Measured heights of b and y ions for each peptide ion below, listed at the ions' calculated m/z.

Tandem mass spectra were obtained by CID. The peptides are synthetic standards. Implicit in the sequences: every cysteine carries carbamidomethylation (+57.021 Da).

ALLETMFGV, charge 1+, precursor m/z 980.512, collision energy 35
[
    298.213(6) b3
    322.176(28) y3
    427.255(34) b4
    453.217(23) y4
    528.303(159) b5
    554.264(93) y5
    659.343(719) b6
    683.307(66) y6
    796.391(87) y7
    806.412(1000) b7
    863.433(455) b8
    909.475(2) y8
]

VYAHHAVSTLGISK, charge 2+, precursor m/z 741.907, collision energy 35
[
    234.145(104) y2
    263.139(29) b2
    334.176(22) b3
    347.229(51) y3
    353.211(5) y7^2
    404.250(129) y4
    433.219(10) b8^2
    438.263(2) y9^2
    471.235(247) b4
    483.743(14) b9^2
    506.793(172) y10^2
    517.334(78) y5
    540.285(122) b10^2
    568.796(285) b11^2
    575.322(460) y11^2
    608.294(370) b5
    610.841(452) y12^2
    618.382(114) y6
    625.338(144) b12^2
    668.854(158) b13^2
    679.331(328) b6
    692.373(182) y13^2
    705.414(422) y7
    778.399(326) b7
    804.483(412) y8
    865.432(49) b8
    875.520(876) y9
    966.479(26) b9
    1012.579(1000) y10
    1079.563(101) b10
    1136.585(117) b11
    1149.637(121) y11
    1220.675(64) y12
    1249.669(308) b12
    1336.701(38) b13
    1383.738(4) y13
]

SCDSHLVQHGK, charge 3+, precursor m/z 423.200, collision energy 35
[
    147.113(15) y1
    171.100(3) y3^2
    204.134(13) y2
    235.130(9) y4^2
    248.070(121) b2
    284.664(6) y5^2
    294.098(37) b5^2
    341.193(75) y3
    341.206(75) y6^2
    350.640(27) b6^2
    363.097(39) b3
    400.174(29) b7^2
    409.735(54) y7^2
    450.129(6) b4
    453.251(157) y8^2
    464.203(7) b8^2
    469.252(47) y4
    510.765(1000) y9^2
    532.733(34) b9^2
    561.243(38) b10^2
    568.320(95) y5
    587.188(48) b5
    590.780(135) y10^2
    681.404(40) y6
    700.272(13) b6
    799.340(4) b7
    818.463(2) y7
    927.399(5) b8
    1020.522(1) y9
]

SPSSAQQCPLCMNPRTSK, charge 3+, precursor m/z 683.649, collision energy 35
[
    234.145(6) y2
    246.150(6) y4^2
    272.124(23) b3
    294.677(19) y5^2
    335.193(17) y3
    351.698(39) y6^2
    359.156(39) b4
    417.219(19) y7^2
    430.193(45) b5
    491.294(23) y4
    497.234(62) y8^2
    553.776(51) y9^2
    558.252(86) b6
    588.346(116) y5
    602.302(224) y10^2
    686.310(2) b7
    702.389(70) y6
    746.347(143) y12^2
    810.376(462) y13^2
    833.430(69) y7
    845.895(430) y14^2
    846.341(430) b8
    857.877(13) b15^2
    889.411(1000) y15^2
    908.400(22) b16^2
    932.927(786) y16^2
    943.394(27) b9
    951.916(17) b17^2
    981.453(33) y17^2
    993.460(89) y8
    1056.478(34) b10
    1106.545(11) y9
    1203.597(36) y10
    1216.509(13) b11
    1363.628(4) y11
    1461.592(4) b13
]

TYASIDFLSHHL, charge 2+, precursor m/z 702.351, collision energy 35
[
    265.118(94) b2
    269.161(62) y2
    336.155(51) b3
    377.206(13) y6^2
    406.220(43) y3
    423.187(41) b4
    434.719(12) y7^2
    491.261(40) y8^2
    493.252(153) y4
    534.777(102) y9^2
    536.271(47) b5
    568.275(8) b10^2
    570.296(474) y10^2
    606.336(139) y5
    636.804(1000) b11^2
    651.298(41) b6
    651.828(109) y11^2
    753.404(135) y6
    798.367(20) b7
    868.431(324) y7
    911.451(15) b8
    981.515(112) y8
    998.483(51) b9
    1068.547(176) y9
    1135.542(30) b10
    1139.584(168) y10
    1272.601(40) b11
    1302.648(1) y11
]

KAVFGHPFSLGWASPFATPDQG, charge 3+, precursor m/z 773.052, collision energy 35
[
    252.152(1) b5^2
    299.208(1) b3
    319.125(4) y3
    369.208(1) b7^2
    416.178(164) y4
    446.276(1) b4
    486.259(6) b9^2
    503.298(5) b5
    517.225(75) y5
    542.801(14) b10^2
    571.311(21) b11^2
    588.262(13) y6
    640.357(11) b6
    664.351(81) b12^2
    699.870(181) b13^2
    735.331(44) y7
    737.409(6) b7
    743.385(232) b14^2
    791.912(6) b15^2
    832.384(68) y8
    865.446(94) b16^2
    884.478(4) b8
    900.965(330) b17^2
    919.416(37) y9
    936.439(4) y18^2
    951.489(1000) b18^2
    971.510(2) b9
    990.453(21) y10
    1000.015(13) b19^2
    1009.973(2) y19^2
    1057.528(88) b20^2
    1059.508(3) y20^2
    1084.594(2) b10
    1095.026(6) y21^2
    1121.558(1) b21^2
    1141.615(5) b11
    1176.532(2) y11
    1233.553(3) y12
    1327.695(1) b12
    1346.638(2) y13
    1398.732(2) b13
    1433.670(1) y14
    1485.764(2) b14
]